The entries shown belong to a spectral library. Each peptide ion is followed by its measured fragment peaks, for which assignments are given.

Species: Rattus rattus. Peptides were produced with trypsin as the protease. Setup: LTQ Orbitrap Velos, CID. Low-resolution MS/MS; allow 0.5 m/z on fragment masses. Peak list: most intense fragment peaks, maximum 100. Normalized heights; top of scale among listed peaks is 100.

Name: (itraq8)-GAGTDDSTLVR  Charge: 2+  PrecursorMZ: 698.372
219.2 4
288.2 18 y5 2+
305.3 5
362.3 20 b1
420.3 5
433.4 12 b2
434.3 18
451.5 5
475.4 5
491.4 8
496.4 4
498.3 4
517.3 20
522.3 7
531.4 6
535.4 7
547.4 5
563.2 8
564.3 6
565.4 6
575.3 72 y5
576.3 21 y5 M+1
591.5 4 b4
594.4 14
596.5 6
604.4 7
610.6 5
611.5 4
616.5 6
626.3 13
644.1 9
646.1 5
648.5 11
652.4 26
653.4 8
654.4 19
656.6 6
658.5 4
659.5 4
660.7 6
661.7 6
662.6 8
663.7 5
665.7 15
666.7 15
667.6 5
669.8 5
670.4 18
671.6 4
672.4 4
673.4 7 y6-NH3
706.4 19 b5
732.5 5
764.4 8
771.7 4
786.0 4
787.6 5
789.8 7
805.6 6 y7
818.4 6
821.5 42 b6
822.5 13 b6 M+1
824.7 7
832.9 5
833.5 8
838.2 4
839.2 13
842.1 4
848.5 4
860.7 8
869.8 5
873.8 5
882.1 7
891.6 6
906.6 7 y8
907.6 4 y8 M+1
916.7 5
922.8 5
923.5 4
945.4 6 y9-H2O
962.6 6
963.6 17 y9
964.6 7 y9 M+1
991.3 5
1009.6 6 b8
1034.6 13 y10
1035.7 5 y10 M+1
1091.5 100
1092.6 39
1104.6 4 b9-H2O
1108.5 24
1122.6 8 b9
1177.0 5
1177.7 11
1178.6 5
1221.7 5 b10
1249.7 5
1251.7 7
1252.8 5
1253.7 6
ID confidence: 99%

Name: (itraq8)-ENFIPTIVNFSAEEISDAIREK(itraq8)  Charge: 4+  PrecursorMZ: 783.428
294.2 4
348.4 6
368.8 2
383.4 3
404.7 5
405.3 7
451.5 9 y1
460.9 3
487.3 2
508.4 5
509.6 2
518.3 5
518.9 3
525.3 5
543.4 2
548.2 14 b2
549.3 4 b2 M+1
551.3 9
551.9 5
557.4 3
560.7 6
561.6 5
562.4 4
580.4 5 y2
609.6 4
618.6 8 y8 2+
658.1 4
667.0 3
667.7 3
672.2 4
683.0 8
691.4 5
694.5 3
695.4 49 b3
696.4 22 b3 M+1
724.9 3
731.6 5
732.5 4
734.5 2
737.5 2
740.6 26 b10 2+
741.6 5
747.8 21 y10 2+
748.6 6
797.3 2
807.4 5
808.5 100 b4
809.5 41 b4 M+1
810.6 8
811.5 2
813.6 2
817.8 5
826.8 53 y12 2+
827.5 10
836.8 3
842.9 3
873.2 3
884.6 3
886.8 3
889.2 3
891.2 6
900.3 29 y13 2+
901.1 3
901.7 2
906.0 3
920.6 5 y5
929.7 3
949.0 11
957.3 51 y14 2+
958.3 20
971.0 3
972.0 6
988.6 6 b6-H2O
989.8 5
998.0 11
998.8 8
1005.7 5
1006.9 42 y15 2+
1007.6 13
1012.8 9
1015.6 2
1020.8 3
1048.9 4
1063.7 10
1075.9 3
1086.7 2
1118.9 11
1119.8 11 b7
1120.8 6 b7 M+1
1122.8 2 y7
1139.4 2
1153.5 22
1154.1 7
1162.5 88 y18 2+
1163.2 29
1163.8 3
1199.0 3
1218.6 4
1219.7 4
1261.2 2
ID confidence: 99%

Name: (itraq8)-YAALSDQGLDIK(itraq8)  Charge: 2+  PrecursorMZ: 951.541
305.3 6
420.3 7
440.3 13 a1
451.4 49 y1
452.4 7 y1 M+1
467.3 7
468.3 61 b1
469.3 9 b1 M+1
511.3 8 a2
538.3 5
539.3 45 b2
540.4 8 b2 M+1
563.4 7
564.4 99 y2
565.4 18 y2 M+1
582.5 7 a3
610.3 71 b3
611.4 15 b3 M+1
661.4 5 y3-H2O
679.5 20 y3
680.5 5 y3 M+1
695.6 8
723.5 52 b4
724.5 14 b4 M+1
745.5 7
774.6 6 y4-H2O
775.5 6 y4-NH3
792.6 17 y4
793.7 5 y4 M+1
810.6 22 b5
811.5 6 b5 M+1
827.3 5
849.6 22 y5
850.7 8 y5 M+1
907.6 12 b6-H2O
908.5 6
923.4 8
924.5 14
925.6 94 b6
926.6 23 b6 M+1
959.6 17 y6-H2O
960.6 52
961.6 22
977.7 26 y6
978.7 9 y6 M+1
988.7 6
1053.6 27 b7
1054.7 11 b7 M+1
1059.6 5
1074.6 5 y7-H2O
1092.7 21 y7
1093.6 11 y7 M+1
1110.0 5
1110.6 17 b8
1111.6 6 b8 M+1
1161.7 7 y8-H2O
1179.7 58 y8
1180.7 23 y8 M+1
1215.9 6
1223.7 20 b9
1224.6 11 b9 M+1
1240.4 5
1241.4 12
1273.0 8
1273.8 5
1275.7 6 y9-NH3
1292.7 27 y9
1293.7 14 y9 M+1
1320.7 10 b10-H2O
1321.7 5
1338.0 10
1338.7 100 b10
1339.6 62 b10 M+1
1340.7 9
1363.8 24 y10
1364.7 18 y10 M+1
1434.8 38 y11
1435.8 26 y11 M+1
1451.7 32 b11
1452.7 25 b11 M+1
1468.7 8
1469.8 8
1579.7 11
1580.8 6
1596.9 6
1597.8 100
1598.8 75
1599.7 12
1680.9 6
1681.8 12
1682.8 13
1683.8 32
1684.8 27
1685.9 5
1755.9 8
1756.9 6
1757.9 8
1759.0 8
1759.9 7
1760.9 5
ID confidence: 99%

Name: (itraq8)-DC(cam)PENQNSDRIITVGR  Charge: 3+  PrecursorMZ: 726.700
407.9 20 y7 2+
419.3 6
420.3 46 b1
421.4 6 b1 M+1
432.3 6 y4
434.3 9
436.4 4
437.3 4
489.3 5
505.3 4
525.1 5
545.3 9 y5
552.3 6
557.3 4
570.2 4
571.3 5
574.4 4
580.3 19 b2
612.4 4
613.5 5
629.6 5
634.4 5
658.5 17 y6
659.5 5 y6 M+1
667.2 8
668.1 6
673.4 5
676.5 16
677.4 8
678.3 8
679.4 6
687.1 28 y12 2+
688.0 7
690.4 8
691.5 27
692.5 4
693.5 6
695.5 4
751.3 4
752.2 4
760.8 6
761.5 16
762.6 11
776.5 19
778.5 4
785.8 6
786.7 4
797.5 5
800.1 24 y14 2+
806.4 16 b4
814.7 9 y7
815.6 4 y7 M+1
820.6 7
863.2 5
871.3 17
872.1 17
873.8 4
880.2 100 y15 2+
881.0 19
881.6 7
912.5 4
915.8 6
918.8 4
919.8 9
920.6 13
924.7 5
928.7 14
929.7 10
937.7 49
938.6 15
945.4 5
949.6 4
962.7 5
963.7 6
978.7 6
979.8 8
980.8 11
999.8 11
1000.8 10
1001.6 6
1002.8 10 b15 2+
1007.4 5
1008.8 8
1009.9 4
1011.6 5
1016.9 9
1017.8 14
1018.7 10
1019.7 7
1020.6 17
1022.1 10
1023.4 7
1147.7 5
1148.5 5
1149.7 14
1235.4 4
1309.7 4
1311.7 5
1364.5 10 b9
1365.6 4 b9 M+1
ID confidence: 99%

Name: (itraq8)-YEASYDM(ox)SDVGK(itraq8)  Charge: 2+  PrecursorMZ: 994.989
440.3 2
451.4 4 y1
468.3 9 b1
469.4 2 b1 M+1
508.4 6 y2
509.4 1 y2 M+1
548.4 3
569.4 1
597.4 10 b2
598.4 2 b2 M+1
607.5 16 y3
608.5 3 y3 M+1
640.4 1
668.4 7 b3
669.4 2 b3 M+1
722.5 2 y4
737.5 3 b4-H2O
738.5 1 b4-H2O M+1
755.5 5 b4
809.6 2 y5
890.6 2 a5
891.6 1
892.6 9
893.7 3
900.6 4 b5-H2O
901.6 1 b5-H2O M+1
918.6 3 b5
919.6 2 b5 M+1
941.6 1
954.3 7
955.3 2
956.6 9 y6
957.6 3 y6 M+1
963.2 100
964.1 16
1007.6 3
1008.6 1
1032.8 2
1033.6 18 b6
1034.6 8 b6 M+1
1035.6 2
1071.6 3 y7
1072.6 2 y7 M+1
1116.5 2
1117.6 1
1170.6 2
1180.6 2 b7
1234.7 2 y8
1235.7 1 y8 M+1
1257.7 3
1318.6 7
1319.6 4
1320.6 2
1321.6 4 y9
1322.7 2 y9 M+1
1328.7 3
1329.6 2
1364.7 1
1381.8 1
1382.6 9 b9
1383.6 6 b9 M+1
1384.5 1
1392.6 4
1393.6 3
1417.6 2
1418.6 2
1457.8 4
1458.7 2
1474.8 1
1481.6 3 b10
1482.6 2 b10 M+1
1503.8 1
1521.7 4 y11
1522.7 3 y11 M+1
1523.7 1
1538.7 2 b11
1555.8 1
1620.7 12
1621.7 9
1622.8 3
1666.8 2
1667.7 1
1684.7 15
1685.7 12
1686.7 5
1704.8 2
1706.8 4
1707.8 3
1767.9 2
1768.9 1
1770.1 2
1770.9 6
1771.8 3
1772.8 2
1781.0 2
1782.0 1
1782.9 2
1784.0 1
1843.0 1
1846.8 1
ID confidence: 99%